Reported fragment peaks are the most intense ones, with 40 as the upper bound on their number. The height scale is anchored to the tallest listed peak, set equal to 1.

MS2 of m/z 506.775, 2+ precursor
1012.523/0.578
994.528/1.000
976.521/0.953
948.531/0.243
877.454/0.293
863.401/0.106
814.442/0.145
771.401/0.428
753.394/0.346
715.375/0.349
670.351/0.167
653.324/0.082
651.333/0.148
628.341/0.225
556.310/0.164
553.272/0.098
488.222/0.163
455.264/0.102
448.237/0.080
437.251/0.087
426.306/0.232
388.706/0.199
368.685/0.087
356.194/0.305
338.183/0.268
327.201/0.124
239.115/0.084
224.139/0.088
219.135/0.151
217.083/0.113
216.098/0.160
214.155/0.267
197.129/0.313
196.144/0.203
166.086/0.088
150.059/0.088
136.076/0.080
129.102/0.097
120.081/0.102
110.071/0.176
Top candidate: QLTNTVHTV (99%)
Mods: none | Chemical formula: C43H73N13O15 | Theoretical neutral mass: 1011.5349 Da | Bond coverage: 7 of 8 | Source protein: Extracellular sulfatase Sulf-1 (SULF1, Q8IWU6) | Residues: 809-817 | Protein's organism: Homo sapiens | Neutral mass: 1011.535 Da | Residues the ladder does not order: Q1-L2
Interpreted peaks: immonium H (110.071), a2 (214.155), y2 (219.135), b2-H2O (224.139), y3-H2O (338.183), y3 (356.194), b7-H2O++ (388.706), y4-H2O (437.251), b8++ (448.237), y4 (455.264), y5 (556.310), y6-NH3 (653.324), y6 (670.351), y7-H2O (753.394), y7 (771.401), b8-H2O (877.454)

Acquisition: Species: Homo sapiens. Sample conditions: material: primary tumor tissue (rectum); clinical group: rectum adenocarcinoma; extract: HLA class I peptides (W6/32 immunoprecipitation). No protease step here; the peptides were measured undigested. Acquired on Orbitrap Ascend.